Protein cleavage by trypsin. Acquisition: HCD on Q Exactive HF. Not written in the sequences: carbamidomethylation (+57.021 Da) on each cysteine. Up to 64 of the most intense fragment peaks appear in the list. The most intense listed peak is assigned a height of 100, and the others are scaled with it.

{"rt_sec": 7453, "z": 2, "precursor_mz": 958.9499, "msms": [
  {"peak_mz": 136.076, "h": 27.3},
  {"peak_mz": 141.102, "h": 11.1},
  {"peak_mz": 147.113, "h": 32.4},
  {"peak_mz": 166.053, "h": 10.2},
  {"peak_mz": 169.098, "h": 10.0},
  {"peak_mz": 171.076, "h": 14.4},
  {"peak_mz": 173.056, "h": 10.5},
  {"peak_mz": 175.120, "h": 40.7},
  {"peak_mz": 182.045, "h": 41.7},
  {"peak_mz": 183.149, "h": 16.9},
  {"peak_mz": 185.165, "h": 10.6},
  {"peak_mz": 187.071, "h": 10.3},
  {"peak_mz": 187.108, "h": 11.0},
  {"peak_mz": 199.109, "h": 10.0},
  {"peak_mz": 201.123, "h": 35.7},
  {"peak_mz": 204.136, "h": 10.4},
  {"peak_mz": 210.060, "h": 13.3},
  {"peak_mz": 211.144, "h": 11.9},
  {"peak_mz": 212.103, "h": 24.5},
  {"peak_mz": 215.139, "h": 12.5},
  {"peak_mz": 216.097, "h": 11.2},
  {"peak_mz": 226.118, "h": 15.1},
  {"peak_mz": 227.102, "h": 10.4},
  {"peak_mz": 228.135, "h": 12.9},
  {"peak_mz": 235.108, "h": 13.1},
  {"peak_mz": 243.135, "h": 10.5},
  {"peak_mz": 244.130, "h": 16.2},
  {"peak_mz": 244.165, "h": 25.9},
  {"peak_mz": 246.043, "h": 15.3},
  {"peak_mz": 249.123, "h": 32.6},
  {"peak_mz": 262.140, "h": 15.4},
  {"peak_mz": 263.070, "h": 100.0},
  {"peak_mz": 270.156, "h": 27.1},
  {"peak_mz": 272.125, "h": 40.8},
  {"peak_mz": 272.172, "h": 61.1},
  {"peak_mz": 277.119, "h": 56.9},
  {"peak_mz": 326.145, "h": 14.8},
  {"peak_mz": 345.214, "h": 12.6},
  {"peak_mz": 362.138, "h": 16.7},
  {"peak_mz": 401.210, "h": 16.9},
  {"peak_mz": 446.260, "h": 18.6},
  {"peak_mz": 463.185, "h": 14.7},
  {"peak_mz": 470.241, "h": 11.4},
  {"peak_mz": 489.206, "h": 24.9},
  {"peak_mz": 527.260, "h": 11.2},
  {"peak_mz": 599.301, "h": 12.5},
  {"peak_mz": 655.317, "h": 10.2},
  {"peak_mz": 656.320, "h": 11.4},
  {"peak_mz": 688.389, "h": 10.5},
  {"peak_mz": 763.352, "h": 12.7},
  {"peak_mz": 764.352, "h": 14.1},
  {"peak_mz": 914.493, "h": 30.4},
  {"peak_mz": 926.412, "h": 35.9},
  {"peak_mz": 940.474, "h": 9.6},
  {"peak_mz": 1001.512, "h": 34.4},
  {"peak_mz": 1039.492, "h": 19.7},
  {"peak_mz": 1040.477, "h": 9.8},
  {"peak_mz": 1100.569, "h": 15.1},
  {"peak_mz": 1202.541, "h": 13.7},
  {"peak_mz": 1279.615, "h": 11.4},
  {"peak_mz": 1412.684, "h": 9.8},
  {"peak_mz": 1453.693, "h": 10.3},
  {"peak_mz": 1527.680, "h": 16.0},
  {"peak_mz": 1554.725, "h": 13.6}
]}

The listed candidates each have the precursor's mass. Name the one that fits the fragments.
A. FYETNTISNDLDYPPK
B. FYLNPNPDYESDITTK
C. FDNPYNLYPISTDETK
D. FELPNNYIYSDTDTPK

It's D: FELPNNYIYSDTDTPK.

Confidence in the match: 98%
Fragment annotation:
m/z 136.076: immonium Y
m/z 147.113: y1
m/z 244.165: y2
m/z 249.123: a2
m/z 277.119: b2
m/z 326.145: int PNN
m/z 345.214: y3
m/z 489.206: int PNNY
m/z 763.352: y7
m/z 764.352: y13²⁺
m/z 926.412: y8
m/z 1039.492: y9
m/z 1202.541: y10
m/z 1527.680: y13